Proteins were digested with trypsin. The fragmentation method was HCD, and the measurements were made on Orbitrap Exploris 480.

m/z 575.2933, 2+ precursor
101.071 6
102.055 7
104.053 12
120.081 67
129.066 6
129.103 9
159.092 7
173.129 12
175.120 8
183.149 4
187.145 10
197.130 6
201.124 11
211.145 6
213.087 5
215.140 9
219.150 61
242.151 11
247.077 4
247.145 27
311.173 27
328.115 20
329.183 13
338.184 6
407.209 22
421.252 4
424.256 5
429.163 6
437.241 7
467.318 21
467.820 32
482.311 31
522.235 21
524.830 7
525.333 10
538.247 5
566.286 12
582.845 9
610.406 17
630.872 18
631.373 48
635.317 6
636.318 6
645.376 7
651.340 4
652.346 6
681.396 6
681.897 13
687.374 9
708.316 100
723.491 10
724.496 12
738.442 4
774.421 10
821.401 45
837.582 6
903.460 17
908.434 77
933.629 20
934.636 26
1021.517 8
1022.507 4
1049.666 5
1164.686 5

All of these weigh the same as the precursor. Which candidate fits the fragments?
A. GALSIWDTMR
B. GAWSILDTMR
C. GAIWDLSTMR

Candidate A: GALSIWDTMR. Matched b and y ions per candidate: 10 for A, 6 for B and 6 for C.

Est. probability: 99%
Labelled peaks: 101.07 -> a2, 104.05 -> immonium M, 129.07 -> b2, 159.09 -> immonium W, 175.12 -> y1, 242.15 -> b3, 311.17 -> b4-18, 329.18 -> b4, 407.21 -> y3, 424.26 -> b5-18, 522.24 -> y4, 566.29 -> precursor-18^2, 708.32 -> y5, 821.40 -> y6, 908.43 -> y7, 1021.52 -> y8
Likely also present: FVLTPDDPLLKPIRP (3+), giving 247.15 -> b2, 482.31 -> y4, 610.41 -> y5, 723.49 -> y6, 933.63 -> y8